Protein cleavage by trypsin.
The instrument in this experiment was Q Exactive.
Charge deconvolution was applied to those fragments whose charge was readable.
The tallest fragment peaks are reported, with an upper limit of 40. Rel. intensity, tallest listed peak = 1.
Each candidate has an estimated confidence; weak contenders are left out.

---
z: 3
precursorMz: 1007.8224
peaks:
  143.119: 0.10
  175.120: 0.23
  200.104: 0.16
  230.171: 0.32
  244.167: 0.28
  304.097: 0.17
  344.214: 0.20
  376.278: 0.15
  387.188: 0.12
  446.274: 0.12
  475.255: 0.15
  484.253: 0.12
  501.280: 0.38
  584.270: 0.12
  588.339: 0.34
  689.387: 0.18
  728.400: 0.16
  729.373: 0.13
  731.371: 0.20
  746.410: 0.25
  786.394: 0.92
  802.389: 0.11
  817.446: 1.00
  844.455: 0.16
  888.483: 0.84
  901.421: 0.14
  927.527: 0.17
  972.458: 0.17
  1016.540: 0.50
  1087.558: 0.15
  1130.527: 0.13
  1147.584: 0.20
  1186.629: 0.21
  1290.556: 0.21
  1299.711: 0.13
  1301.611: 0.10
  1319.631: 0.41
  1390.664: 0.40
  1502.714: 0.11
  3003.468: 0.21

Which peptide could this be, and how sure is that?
{"(+229.16)-NMITGAAQM(+15.99)DGAILVC(+57.02)SAADGPMPQTR": 0.99}

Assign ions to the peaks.
b6+	817.446
y7+	786.394
b7+	888.483
b8+	1016.540
y4+	501.280
b3+	588.339
cleaved tag	230.171
b5+	746.410
y1+	175.120
y12+	1290.556
b1+	344.214
b4+	689.387
y9+	972.458
b5-H2O+	728.400
AQ internal	200.104
b2+	475.255
y8+	901.421
y11+	1130.527
y6+	729.373
y4-NH3+	484.253
y14+	1502.714

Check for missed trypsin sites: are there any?
None were missed.

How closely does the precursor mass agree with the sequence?
Error in ppm: +2.1 (calculated m/z 1007.8203).